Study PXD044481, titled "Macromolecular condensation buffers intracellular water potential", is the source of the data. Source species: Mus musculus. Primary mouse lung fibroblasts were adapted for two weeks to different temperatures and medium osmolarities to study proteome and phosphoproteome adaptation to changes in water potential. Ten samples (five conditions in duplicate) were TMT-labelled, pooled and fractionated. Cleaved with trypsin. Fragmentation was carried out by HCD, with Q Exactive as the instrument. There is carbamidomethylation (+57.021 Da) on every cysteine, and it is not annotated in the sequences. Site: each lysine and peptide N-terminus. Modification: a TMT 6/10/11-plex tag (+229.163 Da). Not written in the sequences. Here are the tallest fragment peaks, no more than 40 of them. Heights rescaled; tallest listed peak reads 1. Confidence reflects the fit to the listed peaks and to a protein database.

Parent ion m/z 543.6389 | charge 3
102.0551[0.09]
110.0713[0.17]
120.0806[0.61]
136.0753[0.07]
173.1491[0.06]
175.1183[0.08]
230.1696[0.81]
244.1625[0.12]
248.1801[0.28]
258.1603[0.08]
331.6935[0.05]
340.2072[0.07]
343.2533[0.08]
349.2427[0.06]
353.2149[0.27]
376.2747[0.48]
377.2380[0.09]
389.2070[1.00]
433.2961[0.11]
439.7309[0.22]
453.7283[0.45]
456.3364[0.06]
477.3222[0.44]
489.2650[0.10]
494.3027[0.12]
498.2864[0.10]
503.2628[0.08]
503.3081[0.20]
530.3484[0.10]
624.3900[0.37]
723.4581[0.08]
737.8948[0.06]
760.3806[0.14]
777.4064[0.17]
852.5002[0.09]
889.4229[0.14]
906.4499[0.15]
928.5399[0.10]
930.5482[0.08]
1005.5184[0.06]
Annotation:
y(1) +K 376.2747
y(2) +T 477.3222
y(3) +F 624.3900
y(4) +V 723.4581
y(5) +E 852.5002
b(2)^2 +RE 258.1603
b(3)^2 +F 331.6935
b(4) +D 777.4064
b(4)^2 389.2070
b(5) +E 906.4499
b(5)^2 453.7283
b(6) +V 1005.5184
b(6)^2 503.2628
b(2)-NH3 498.2864
b(4)-NH3 760.3806
b(5)-NH3 889.4229
imm E 102.0551
imm F 120.0806
intact tag 230.1696
Assignment: REFDEVFTK
How sure: 0.99
Modified residues: only the fixed ones | Elemental formula: C69[13C]8H119N15[15N]2O21 | Calculated monoisotopic mass: 1627.8976 Da | Precursor mass error: -1.6 ppm | Bonds covered: 7 of 8 | Source protein: Coiled-coil domain-containing protein 117 (Ccdc117, Q6PB51) | Protein positions: 185-193 | Species: Mus musculus | Neutral mass: 1627.895 Da